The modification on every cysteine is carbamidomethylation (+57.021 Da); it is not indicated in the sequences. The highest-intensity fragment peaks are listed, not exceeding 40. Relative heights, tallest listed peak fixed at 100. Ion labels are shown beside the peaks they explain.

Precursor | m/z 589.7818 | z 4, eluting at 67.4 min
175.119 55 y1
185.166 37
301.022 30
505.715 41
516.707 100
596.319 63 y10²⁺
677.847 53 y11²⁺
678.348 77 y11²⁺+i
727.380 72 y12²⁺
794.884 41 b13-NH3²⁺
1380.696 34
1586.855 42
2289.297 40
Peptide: MKDYFAM[Oxidation]VYANRVDVYAQR 0.45; alternatively M[Oxidation]KDYFAMVYANRVDVYAQR 0.15
Localization is not certain.

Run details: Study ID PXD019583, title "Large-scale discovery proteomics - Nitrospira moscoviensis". The sample derives from Nitrospira moscoviensis. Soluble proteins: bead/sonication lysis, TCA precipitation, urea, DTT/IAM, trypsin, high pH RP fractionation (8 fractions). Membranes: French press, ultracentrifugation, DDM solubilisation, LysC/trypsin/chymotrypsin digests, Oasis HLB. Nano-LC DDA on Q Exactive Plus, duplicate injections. Recorded for this sample: run type: fraction series; strain: M-1; genome: NZ_CP011801.1; material: cells; medium: NOB mineral salts medium with nitrite; setting: membrane bioreactor, steady state; extract: soluble protein fraction, high pH reversed-phase fractionated; fraction: high pH fraction 8. Digestion enzyme: trypsin.